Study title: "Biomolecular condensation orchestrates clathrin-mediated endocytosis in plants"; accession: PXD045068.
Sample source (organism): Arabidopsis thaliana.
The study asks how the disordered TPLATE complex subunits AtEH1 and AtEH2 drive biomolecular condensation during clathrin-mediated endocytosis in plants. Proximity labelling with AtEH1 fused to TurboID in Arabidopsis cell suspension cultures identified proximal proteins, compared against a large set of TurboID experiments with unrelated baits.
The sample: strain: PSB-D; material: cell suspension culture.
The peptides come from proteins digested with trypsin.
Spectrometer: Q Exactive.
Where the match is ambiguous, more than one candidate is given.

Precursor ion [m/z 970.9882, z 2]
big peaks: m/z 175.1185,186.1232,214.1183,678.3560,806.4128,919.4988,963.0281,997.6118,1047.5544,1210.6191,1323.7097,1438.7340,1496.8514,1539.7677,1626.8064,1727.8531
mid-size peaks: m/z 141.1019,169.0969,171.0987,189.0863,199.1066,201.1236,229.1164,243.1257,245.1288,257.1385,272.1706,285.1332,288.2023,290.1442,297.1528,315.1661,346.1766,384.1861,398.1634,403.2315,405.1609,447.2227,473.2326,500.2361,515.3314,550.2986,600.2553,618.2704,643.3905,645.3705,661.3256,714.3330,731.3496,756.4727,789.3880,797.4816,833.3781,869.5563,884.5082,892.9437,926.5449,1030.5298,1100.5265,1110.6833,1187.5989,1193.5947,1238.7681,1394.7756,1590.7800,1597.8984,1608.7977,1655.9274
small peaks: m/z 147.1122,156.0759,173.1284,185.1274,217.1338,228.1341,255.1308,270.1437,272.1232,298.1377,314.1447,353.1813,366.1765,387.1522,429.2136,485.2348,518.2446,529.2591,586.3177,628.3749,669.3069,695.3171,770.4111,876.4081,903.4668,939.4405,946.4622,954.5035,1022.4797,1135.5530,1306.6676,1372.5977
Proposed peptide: NVTSTDLYQLQQFLDR
Reliability: firm, 99%
Calculated mass: 1939.9640 Da
Error: -1.1 ppm
Intensity explained: 65%
Backbone bonds with an ion: 14 of 15
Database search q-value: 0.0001
Neutral mass: 1939.962 Da
Assignments: 175.1185 (y1), 290.1442 (y2), 403.2315 (y3), 550.2986 (y4), 678.3560 (y5), 806.4128 (y6), 919.4988 (y7), 1047.5544 (y8), 1210.6191 (y9), 1323.7097 (y10), 1438.7340 (y11), 1539.7677 (y12), 1626.8064 (y13), 1727.8531 (y14), 214.1183 (b2), 315.1661 (b3), 618.2704 (b6), 731.3496 (b7), 1022.4797 (b9), 1135.5530 (b10), 661.3256 (y5-NH3), 789.3880 (y6-NH3), 1030.5298 (y8-NH3), 1193.5947 (y9-NH3), 1306.6676 (y10-NH3), 1608.7977 (y13-H2O), 297.1528 (b3-H2O), 298.1377 (b3-NH3), 384.1861 (b4-H2O), 485.2348 (b5-H2O), 600.2553 (b6-H2O), 714.3330 (b7-NH3), 876.4081 (b8-H2O), 186.1232 (a2), 173.1284 (VT-CO internal), 189.0863 (TS internal), 201.1236 (VT internal), 229.1164 (DL internal), 405.1609 (TSTD internal)